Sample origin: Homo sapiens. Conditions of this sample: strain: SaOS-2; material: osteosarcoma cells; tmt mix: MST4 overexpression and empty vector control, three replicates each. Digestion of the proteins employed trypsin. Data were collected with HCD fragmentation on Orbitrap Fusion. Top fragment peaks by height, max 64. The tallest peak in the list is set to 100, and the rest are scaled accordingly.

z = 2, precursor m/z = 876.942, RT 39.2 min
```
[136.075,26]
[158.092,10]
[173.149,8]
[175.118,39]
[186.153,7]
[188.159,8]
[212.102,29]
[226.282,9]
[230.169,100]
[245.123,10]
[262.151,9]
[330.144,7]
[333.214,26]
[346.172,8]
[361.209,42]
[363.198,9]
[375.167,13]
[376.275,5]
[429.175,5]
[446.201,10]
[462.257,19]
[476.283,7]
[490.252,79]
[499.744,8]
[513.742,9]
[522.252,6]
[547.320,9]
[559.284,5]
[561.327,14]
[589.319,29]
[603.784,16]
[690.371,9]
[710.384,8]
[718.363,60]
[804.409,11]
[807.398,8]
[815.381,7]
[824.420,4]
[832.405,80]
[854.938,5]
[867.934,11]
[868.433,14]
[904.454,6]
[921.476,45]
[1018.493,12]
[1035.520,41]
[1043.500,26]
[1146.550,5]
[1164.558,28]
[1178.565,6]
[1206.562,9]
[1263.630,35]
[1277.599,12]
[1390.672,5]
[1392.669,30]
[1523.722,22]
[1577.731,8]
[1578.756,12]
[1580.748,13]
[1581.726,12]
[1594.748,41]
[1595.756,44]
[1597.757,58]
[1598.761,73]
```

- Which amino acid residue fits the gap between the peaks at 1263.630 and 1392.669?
  Observed 129.039, residue mass 129.043, matched to glutamate (E).

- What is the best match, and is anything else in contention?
  - (tmt)-MEVENPNYALTSR (99%)

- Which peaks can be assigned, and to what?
    136.075 Imm-Y
  158.092 y1-NH3
  175.118 y1
  212.102 internal NP
  230.169 whole tag
  245.123 y2-NH3
  262.151 y2
  333.214 a1
  346.172 y3-NH3
  361.209 b1
  363.198 y3
  375.167 internal PNY
  446.201 internal PNYA
  462.257 a2
  476.283 y4
  490.252 b2
  547.320 y5
  559.284 internal PNYAL
  561.327 a3
  589.319 b3
  690.371 a4
  710.384 y6
  718.363 b4
  804.409 a5
  807.398 y7-NH3
  815.381 b5-NH3
  824.420 y7
  832.405 b5
  867.934 p-H2O++
  868.433 p-NH3++
  904.454 y8-NH3
  921.476 y8
  1018.493 y9-NH3
  1035.520 y9
  1043.500 b7
  1146.550 y10-H2O
  1164.558 y10
  1178.565 a8
  1206.562 b8
  1263.630 y11
  1277.599 b9
  1390.672 b10
  1392.669 y12
  1578.756 b12

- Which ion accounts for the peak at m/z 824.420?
  Ion y7 is the peak at m/z 824.420: the last 7 residues (NYALTSR), charge 1+.

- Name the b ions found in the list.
  b1, b2, b3, b4, b5, b7, b8, b9, b10 and b12.

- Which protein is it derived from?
  Protein ITPRID2 (ITPRID2, P28290), residues 227 to 239.